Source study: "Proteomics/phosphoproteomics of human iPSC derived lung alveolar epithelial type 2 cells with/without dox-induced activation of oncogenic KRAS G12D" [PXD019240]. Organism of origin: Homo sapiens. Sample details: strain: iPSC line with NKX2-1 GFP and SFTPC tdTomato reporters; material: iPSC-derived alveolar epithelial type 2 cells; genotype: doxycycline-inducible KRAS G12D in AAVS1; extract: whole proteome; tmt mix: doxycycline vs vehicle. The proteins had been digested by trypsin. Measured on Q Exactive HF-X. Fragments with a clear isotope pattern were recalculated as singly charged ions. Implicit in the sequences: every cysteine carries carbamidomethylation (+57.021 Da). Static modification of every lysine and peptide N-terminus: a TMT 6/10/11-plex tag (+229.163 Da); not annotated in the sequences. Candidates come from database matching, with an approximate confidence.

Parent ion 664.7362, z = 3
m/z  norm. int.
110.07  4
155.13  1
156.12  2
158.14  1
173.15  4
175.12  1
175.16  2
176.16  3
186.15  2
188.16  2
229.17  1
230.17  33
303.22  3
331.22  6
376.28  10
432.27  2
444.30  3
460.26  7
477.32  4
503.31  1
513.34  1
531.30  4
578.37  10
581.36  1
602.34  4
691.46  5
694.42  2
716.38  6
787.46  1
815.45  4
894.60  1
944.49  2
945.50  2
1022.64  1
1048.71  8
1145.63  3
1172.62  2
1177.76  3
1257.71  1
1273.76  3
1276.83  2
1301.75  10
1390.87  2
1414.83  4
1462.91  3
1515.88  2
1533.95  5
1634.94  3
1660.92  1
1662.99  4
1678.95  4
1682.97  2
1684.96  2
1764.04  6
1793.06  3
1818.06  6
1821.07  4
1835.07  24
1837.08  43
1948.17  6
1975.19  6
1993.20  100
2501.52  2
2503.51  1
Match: TEAANVEKITTK (secure)
Mods: only the fixed ones
Error: -0.2 ppm
Share of listed intensity explained: 33%
Bond coverage: 11 of 11
Source protein: Regulator of nonsense transcripts 1 (UPF1, Q92900)
Observed mass: 1991.187 Da
Interpreted peaks:
cleaved tag: 230.17
a1: 303.22
b1: 331.22
y1: 376.28
a2: 432.27
b2: 460.26
y2: 477.32
a3: 503.31
b3: 531.30
y3: 578.37
b4: 602.34
y4: 691.46
b5: 716.38
b6: 815.45
b7: 944.49
y5: 1048.71
y6: 1177.76
a8: 1273.76
y7: 1276.83
b8: 1301.75
y8: 1390.87
b9: 1414.83
b10: 1515.88